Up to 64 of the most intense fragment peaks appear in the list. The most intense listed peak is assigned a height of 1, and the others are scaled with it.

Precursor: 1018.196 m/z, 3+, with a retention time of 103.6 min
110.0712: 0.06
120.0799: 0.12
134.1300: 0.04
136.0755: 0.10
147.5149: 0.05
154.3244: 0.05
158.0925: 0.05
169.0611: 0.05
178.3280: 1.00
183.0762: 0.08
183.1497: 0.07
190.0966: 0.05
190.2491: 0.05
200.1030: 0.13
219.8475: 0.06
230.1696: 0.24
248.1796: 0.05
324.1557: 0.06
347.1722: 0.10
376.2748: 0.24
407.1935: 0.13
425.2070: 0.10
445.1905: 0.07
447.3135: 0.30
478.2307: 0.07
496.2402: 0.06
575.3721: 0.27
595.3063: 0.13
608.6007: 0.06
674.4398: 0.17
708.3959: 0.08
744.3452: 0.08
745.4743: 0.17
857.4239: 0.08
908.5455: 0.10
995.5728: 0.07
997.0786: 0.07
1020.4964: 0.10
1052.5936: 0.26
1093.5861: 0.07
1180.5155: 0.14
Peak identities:
ion	m/z
Imm-Y	136.0755
b2-18	169.0611
internal QA	200.1030
intact tag	230.1696
internal PPE	324.1557
y1	376.2748
internal LSDE	445.1905
y2	447.3135
internal PPETA	496.2402
y3	575.3721
internal PPETAV	595.3063
y4	674.4398
b7	744.3452
y5	745.4743
b8	857.4239
y6	908.5455
y7	995.5728
b9	1020.4964
y8	1052.5936
b10	1180.5155
First choice: EGILSDEIYC[+57.0215]PPETAVLLGSYAVQAK[+229.1629] 90%
Theoretical neutral mass: 3051.5677 Da | Backbone bonds with an ion: 12 of 25 | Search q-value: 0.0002 | Organism: Homo sapiens | Neutral mass: 3051.566 Da | Order taken from the database: E1-E7, P11-L18

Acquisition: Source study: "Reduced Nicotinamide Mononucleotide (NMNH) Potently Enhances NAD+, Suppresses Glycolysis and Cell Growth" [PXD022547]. The origin of the sample is Homo sapiens. Sample conditions: material: cultured cells. Digestion: trypsin. The instrument in this experiment was Orbitrap Fusion Lumos; ions were fragmented by HCD.